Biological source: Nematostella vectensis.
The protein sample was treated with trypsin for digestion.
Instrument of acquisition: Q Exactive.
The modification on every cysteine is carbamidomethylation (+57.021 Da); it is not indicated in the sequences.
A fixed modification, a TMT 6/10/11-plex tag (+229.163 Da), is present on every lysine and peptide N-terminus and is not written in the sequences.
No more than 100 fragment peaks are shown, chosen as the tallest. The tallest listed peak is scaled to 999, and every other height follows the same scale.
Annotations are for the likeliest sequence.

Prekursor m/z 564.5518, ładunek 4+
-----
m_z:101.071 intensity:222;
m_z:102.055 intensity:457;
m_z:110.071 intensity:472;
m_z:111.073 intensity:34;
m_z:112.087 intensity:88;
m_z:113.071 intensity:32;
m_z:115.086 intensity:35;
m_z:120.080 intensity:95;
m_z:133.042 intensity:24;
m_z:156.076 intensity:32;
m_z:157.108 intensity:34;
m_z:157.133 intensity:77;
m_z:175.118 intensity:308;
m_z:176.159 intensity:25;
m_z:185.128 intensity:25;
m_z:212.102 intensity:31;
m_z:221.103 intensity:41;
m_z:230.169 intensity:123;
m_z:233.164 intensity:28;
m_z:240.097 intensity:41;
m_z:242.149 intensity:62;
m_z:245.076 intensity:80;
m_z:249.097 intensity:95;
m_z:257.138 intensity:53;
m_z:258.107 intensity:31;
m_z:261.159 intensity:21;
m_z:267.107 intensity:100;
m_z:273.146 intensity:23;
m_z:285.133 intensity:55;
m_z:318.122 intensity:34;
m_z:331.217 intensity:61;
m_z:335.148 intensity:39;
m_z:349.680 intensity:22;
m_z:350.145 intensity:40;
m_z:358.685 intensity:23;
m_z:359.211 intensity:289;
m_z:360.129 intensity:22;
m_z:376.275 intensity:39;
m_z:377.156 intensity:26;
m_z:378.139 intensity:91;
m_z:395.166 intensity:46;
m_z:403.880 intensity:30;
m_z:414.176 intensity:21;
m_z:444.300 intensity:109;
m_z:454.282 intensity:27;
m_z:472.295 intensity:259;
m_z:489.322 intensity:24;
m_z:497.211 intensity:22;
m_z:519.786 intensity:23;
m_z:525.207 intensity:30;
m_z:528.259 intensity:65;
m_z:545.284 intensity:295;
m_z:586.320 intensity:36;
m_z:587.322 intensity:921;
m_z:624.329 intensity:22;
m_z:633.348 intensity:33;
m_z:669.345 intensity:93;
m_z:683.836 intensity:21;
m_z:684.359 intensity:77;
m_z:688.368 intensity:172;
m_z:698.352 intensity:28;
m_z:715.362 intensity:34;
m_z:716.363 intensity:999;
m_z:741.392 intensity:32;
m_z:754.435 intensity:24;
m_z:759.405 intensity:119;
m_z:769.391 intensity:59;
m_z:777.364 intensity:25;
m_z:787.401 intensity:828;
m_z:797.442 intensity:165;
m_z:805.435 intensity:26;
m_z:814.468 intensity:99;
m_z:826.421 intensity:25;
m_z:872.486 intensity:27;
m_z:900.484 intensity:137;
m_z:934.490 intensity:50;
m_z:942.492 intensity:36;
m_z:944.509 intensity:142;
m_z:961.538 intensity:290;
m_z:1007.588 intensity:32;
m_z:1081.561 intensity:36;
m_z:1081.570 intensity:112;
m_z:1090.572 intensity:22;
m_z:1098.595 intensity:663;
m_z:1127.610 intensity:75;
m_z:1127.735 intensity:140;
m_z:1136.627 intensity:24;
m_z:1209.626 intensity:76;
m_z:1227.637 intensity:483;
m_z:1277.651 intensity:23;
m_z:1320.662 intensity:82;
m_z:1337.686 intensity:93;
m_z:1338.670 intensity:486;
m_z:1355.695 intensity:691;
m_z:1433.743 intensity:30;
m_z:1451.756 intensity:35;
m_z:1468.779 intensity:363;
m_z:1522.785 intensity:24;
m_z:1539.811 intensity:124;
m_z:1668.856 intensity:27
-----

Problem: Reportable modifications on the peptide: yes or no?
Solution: No modifications to list.

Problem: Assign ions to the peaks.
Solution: 175.118 -> y1 +R; 335.148 -> y2 +C; 545.284 -> y4 +PL; 273.146 -> y4^2+; 814.468 -> y6 +LR; 961.538 -> y7 +F; 1098.595 -> y8 +H; 1227.637 -> y9 +E; 1355.695 -> y10 +Q; 1468.779 -> y11 +L; 1539.811 -> y12 +A; 1668.856 -> y13 +E; 359.211 -> b1 +E; 472.295 -> b2 +I; 587.322 -> b3 +D; 716.363 -> b4 +E; 787.401 -> b5 +A; 900.484 -> b6 +L; 157.108 -> y1-H2O; 318.122 -> y2-NH3; 528.259 -> y4-NH3; 684.359 -> y5-NH3; 797.442 -> y6-NH3; 944.509 -> y7-NH3; 1081.570 -> y8-NH3; 1209.626 -> y9-H2O; 1337.686 -> y10-H2O; 1338.670 -> y10-NH3; 669.345 -> y10-H2O^2+; 1451.756 -> y11-NH3; 1522.785 -> y12-NH3; 826.421 -> y13-NH3^2+; 454.282 -> b2-H2O; 698.352 -> b4-H2O; 769.391 -> b5-H2O; 331.217 -> a1; 444.300 -> a2; 688.368 -> a4; 759.405 -> a5; 872.486 -> a6; 157.133 -> AL-CO internal; 185.128 -> AL internal; 233.164 -> FL-CO internal; 240.097 -> QE-H2O internal; 242.149 -> LQ internal; 245.076 -> DE internal; 249.097 -> EH-H2O internal; 257.138 -> HF-CO internal; 258.107 -> QE internal; 261.159 -> FL internal; 267.107 -> EH internal; 285.133 -> HF internal; 377.156 -> QEH-H2O internal; 395.166 -> QEH internal; 414.176 -> EHF internal; 101.071 -> immonium Q; 102.055 -> immonium E; 110.071 -> immonium H; 112.087 -> immonium R-NH3; 120.080 -> immonium F; 133.042 -> immonium C(cam); 230.169 -> cleaved tag

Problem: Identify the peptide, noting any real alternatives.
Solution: EIDEALQEHFLRPLCR
Est. probability: 99%

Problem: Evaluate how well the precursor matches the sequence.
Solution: Error in ppm: +2.2 (calculated m/z 564.5506).